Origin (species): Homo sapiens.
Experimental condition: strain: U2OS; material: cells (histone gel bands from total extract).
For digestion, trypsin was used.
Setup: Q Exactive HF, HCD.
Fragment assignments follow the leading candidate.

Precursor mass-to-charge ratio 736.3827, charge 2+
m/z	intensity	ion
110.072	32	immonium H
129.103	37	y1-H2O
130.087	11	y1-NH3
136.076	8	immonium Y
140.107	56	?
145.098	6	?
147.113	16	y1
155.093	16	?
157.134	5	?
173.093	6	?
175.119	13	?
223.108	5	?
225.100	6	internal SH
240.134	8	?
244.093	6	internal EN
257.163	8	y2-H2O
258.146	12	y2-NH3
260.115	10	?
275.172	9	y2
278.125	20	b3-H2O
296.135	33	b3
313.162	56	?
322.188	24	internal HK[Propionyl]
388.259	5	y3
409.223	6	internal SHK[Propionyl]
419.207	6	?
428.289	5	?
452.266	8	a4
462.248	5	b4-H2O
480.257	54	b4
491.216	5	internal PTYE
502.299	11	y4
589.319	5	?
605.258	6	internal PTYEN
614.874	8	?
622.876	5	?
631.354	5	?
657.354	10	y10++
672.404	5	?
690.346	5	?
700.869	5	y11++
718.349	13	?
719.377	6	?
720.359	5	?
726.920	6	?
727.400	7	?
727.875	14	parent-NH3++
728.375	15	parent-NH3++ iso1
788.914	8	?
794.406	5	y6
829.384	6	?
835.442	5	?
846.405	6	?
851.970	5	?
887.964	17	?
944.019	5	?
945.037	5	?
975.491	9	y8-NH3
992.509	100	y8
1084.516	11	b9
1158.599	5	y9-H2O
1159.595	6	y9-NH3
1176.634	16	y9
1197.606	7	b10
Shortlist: {"ASHK[Propionyl]PTYENLQK": "very likely"}
Elemental formula: C65H102N18O21; Mass error: +2.8 ppm; Share of listed intensity explained: 62%; Backbone bonds with an ion: 9 of 11; Species: Homo sapiens; Neutral mass: 1470.751 Da; Residues whose order the peaks leave open: P5-T6, Y7-E8